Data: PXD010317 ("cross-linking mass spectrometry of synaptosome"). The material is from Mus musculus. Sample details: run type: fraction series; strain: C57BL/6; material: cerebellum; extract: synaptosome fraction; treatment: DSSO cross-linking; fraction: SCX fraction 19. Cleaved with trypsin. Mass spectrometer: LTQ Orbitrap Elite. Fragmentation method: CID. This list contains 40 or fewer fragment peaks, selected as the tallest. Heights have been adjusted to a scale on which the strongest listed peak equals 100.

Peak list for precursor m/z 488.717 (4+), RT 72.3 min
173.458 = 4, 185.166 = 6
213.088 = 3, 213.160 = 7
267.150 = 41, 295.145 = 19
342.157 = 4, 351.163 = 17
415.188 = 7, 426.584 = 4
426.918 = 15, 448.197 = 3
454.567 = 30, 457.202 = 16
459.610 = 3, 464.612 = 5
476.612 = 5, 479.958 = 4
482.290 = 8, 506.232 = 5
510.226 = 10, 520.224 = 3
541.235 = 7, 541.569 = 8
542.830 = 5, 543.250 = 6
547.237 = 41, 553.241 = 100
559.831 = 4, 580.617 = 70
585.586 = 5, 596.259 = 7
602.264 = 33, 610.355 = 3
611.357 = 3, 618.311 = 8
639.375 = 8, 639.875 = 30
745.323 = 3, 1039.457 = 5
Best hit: FFESYHEVPDGTQCHR - 0.90
Modifications: none; Theoretical neutral mass: 1950.8319 Da; Share of listed intensity explained: 47%; Cleavages seen: 7 of 15
Peak assignments: {"213.088": "int. PD", "267.150": "a_2", "295.145": "b_2", "342.157": "y_6-H2O^2", "351.163": "y_6^2", "415.188": "y_3", "448.197": "y_8-H2O^2", "457.202": "y_8^2", "510.226": "y_13^3", "543.250": "y_4", "553.241": "y_14^3", "602.264": "y_15^3", "1039.457": "b_8"}